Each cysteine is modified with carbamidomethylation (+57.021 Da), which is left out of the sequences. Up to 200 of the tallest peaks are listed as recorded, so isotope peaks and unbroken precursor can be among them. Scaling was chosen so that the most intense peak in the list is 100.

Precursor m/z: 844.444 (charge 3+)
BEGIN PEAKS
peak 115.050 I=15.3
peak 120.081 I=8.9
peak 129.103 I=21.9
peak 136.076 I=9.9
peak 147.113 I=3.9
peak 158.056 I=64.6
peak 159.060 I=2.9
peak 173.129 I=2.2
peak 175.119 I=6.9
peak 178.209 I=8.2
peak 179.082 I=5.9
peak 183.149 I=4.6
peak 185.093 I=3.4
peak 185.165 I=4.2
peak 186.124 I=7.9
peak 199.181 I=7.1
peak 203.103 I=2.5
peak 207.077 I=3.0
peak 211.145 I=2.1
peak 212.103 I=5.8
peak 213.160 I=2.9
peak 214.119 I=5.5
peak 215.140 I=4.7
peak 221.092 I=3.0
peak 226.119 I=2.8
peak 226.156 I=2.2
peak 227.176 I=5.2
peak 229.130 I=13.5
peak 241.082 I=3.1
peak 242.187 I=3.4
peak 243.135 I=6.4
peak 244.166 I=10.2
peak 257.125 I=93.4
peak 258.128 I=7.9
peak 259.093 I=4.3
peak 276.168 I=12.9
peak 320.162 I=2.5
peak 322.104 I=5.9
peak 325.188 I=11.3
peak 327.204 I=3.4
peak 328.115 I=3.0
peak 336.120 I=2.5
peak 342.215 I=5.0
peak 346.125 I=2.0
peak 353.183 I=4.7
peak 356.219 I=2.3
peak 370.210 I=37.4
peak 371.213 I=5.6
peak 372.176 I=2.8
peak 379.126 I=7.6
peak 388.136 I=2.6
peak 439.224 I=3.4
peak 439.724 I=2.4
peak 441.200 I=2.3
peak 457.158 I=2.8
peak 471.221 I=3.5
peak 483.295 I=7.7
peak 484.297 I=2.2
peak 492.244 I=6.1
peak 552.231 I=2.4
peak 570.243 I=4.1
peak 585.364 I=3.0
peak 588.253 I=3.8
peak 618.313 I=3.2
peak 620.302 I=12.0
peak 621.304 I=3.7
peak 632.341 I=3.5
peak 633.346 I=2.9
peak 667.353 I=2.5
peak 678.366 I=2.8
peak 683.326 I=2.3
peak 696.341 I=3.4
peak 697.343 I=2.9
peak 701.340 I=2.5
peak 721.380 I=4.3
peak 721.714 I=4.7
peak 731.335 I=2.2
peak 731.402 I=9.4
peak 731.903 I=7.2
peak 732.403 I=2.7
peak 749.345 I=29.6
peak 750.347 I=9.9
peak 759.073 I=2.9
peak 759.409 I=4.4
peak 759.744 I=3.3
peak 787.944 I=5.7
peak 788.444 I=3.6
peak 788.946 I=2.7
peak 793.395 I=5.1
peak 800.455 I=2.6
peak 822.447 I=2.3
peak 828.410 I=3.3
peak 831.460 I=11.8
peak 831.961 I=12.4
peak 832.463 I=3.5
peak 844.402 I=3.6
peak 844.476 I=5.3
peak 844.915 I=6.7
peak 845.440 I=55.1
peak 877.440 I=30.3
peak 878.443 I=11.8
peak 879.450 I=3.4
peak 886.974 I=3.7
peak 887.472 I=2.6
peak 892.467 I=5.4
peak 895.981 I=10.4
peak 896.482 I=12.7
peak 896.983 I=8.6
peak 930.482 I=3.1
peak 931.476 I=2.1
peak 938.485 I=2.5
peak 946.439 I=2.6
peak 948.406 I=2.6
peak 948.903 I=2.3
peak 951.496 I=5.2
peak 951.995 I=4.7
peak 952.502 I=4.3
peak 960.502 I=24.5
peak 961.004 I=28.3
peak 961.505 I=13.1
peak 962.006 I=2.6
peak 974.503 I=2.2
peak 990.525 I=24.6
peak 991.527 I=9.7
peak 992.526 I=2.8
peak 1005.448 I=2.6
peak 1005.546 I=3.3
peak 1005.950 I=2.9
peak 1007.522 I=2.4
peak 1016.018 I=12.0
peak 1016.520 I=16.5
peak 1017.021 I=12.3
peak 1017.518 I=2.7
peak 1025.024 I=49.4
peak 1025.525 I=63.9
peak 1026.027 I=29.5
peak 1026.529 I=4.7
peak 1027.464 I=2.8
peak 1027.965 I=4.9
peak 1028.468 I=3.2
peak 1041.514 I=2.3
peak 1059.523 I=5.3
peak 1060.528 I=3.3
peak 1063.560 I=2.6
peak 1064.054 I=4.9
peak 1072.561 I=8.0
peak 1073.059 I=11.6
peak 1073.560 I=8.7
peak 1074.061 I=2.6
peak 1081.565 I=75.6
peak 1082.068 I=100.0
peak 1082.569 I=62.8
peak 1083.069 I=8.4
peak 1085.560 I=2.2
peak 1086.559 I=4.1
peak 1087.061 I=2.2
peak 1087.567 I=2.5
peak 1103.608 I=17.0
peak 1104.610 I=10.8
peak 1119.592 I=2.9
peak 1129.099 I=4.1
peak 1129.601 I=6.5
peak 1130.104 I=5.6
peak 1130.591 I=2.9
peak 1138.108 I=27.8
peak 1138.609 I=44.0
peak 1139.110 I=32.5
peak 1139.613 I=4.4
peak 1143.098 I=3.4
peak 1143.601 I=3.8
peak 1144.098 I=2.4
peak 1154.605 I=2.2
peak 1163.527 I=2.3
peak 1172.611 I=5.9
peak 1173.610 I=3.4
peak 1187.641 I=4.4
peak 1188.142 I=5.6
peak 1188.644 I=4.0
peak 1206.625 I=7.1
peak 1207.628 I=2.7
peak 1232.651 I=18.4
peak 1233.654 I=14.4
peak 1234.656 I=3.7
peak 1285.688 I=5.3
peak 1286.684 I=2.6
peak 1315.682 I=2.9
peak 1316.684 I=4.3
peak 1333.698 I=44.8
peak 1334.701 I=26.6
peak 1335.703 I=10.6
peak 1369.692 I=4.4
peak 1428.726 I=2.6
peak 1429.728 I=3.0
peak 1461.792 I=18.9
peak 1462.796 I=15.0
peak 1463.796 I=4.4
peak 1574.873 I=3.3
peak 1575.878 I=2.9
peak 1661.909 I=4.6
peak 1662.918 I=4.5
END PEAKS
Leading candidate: (ac)-N(deam)VILEEESLKTELLKEQSETR
ID confidence: 0.99
Molecular formula: C108H183N27O42; Matched intensity: 66%; Cleavages seen: 20 of 20; Order taken from the database: none
Peaks accounted for: 175.119 = y1 | 276.168 = y2 | 492.244 = y4 | 620.302 = y5 | 749.345 = y6 | 877.440 = y7 | 439.224 = y7 2+ | 990.525 = y8 | 1103.608 = y9 | 1232.651 = y10 | 1333.698 = y11 | 667.353 = y11 2+ | 1461.792 = y12 | 731.402 = y12 2+ | 1574.873 = y13 | 787.944 = y13 2+ | 1661.909 = y14 | 831.460 = y14 2+ | 895.981 = y15 2+ | 960.502 = y16 2+ | 1025.024 = y17 2+ | 1081.565 = y18 2+ | 721.380 = y18 3+ | 1138.108 = y19 2+ | 759.073 = y19 3+ | 1187.641 = y20 2+ | 1428.726 = b12 | 1064.054 = b18 2+ | 731.335 = y6-H2O | 1315.682 = y11-H2O | 1316.684 = y11-NH3 | 822.447 = y14-H2O 2+ | 886.974 = y15-H2O 2+ | 951.496 = y16-H2O 2+ | 1016.018 = y17-H2O 2+ | 1072.561 = y18-H2O 2+ | 1073.059 = y18-NH3 2+ | 1129.099 = y19-H2O 2+ | 1129.601 = y19-NH3 2+ | 185.165 = int. VI-CO | 199.181 = int. IL-CO | 213.160 = int. VI | 215.140 = int. LE-CO | 227.176 = int. IL | 241.082 = int. EE-H2O | 242.187 = int. LK | 243.135 = int. LE | 259.093 = int. EE | 328.115 = int. EES-H2O | 346.125 = int. EES | 356.219 = int. ILE | 372.176 = int. LEE | 388.136 = int. EEE | 439.724 = y7 2+ iso1 | 621.304 = y5 iso1 | 721.714 = y18 3+ iso1 | 731.903 = y12 2+ iso1 | 732.403 = y12 2+ iso2 | 750.347 = y6 iso1 | 759.409 = y19 3+ iso1 | 759.744 = y19 3+ iso2 | 788.444 = y13 2+ iso1 | 788.946 = y13 2+ iso2 | 831.961 = y14 2+ iso1 | 832.463 = y14 2+ iso2 | 878.443 = y7 iso1 | 879.450 = y7 iso2 | 887.472 = y15-H2O 2+ iso1 | 896.482 = y15 2+ iso1 | 896.983 = y15 2+ iso2 | 951.995 = y16-H2O 2+ iso1 | 952.502 = y16-H2O 2+ iso2 | 961.004 = y16 2+ iso1 | 961.505 = y16 2+ iso2 | 962.006 = y16 2+ iso3 | 991.527 = y8 iso1 | 992.526 = y8 iso2 | 1016.520 = y17-H2O 2+ iso1 | 1017.021 = y17-H2O 2+ iso2 | 1017.518 = y17-H2O 2+ iso3 | 1025.525 = y17 2+ iso1 | 1026.027 = y17 2+ iso2 | 1026.529 = y17 2+ iso3 | 1073.560 = y18-NH3 2+ iso1 | 1074.061 = y18-NH3 2+ iso2 | 1082.068 = y18 2+ iso1 | 1082.569 = y18 2+ iso2 | 1083.069 = y18 2+ iso3 | 1104.610 = y9 iso1 | 1130.104 = y19-NH3 2+ iso1 | 1130.591 = y19-NH3 2+ iso2 | 1138.609 = y19 2+ iso1 | 1139.110 = y19 2+ iso2 | 1139.613 = y19 2+ iso3 | 1188.142 = y20 2+ iso1 | 1188.644 = y20 2+ iso2 | 1233.654 = y10 iso1 | 1234.656 = y10 iso2 | 1334.701 = y11 iso1 | 1335.703 = y11 iso2 | 1429.728 = b12 iso1 | 1462.796 = y12 iso1 | 1463.796 = y12 iso2 | 1575.878 = y13 iso1 | 1662.918 = y14 iso1

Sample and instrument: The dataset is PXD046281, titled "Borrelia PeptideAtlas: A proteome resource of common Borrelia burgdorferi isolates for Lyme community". Sample source (organism): Borreliella burgdorferi. Conditions of this sample: run type: fraction series; strain: B31-5A4; extract: total proteome, high pH reversed-phase fractionation; fraction: fraction 12.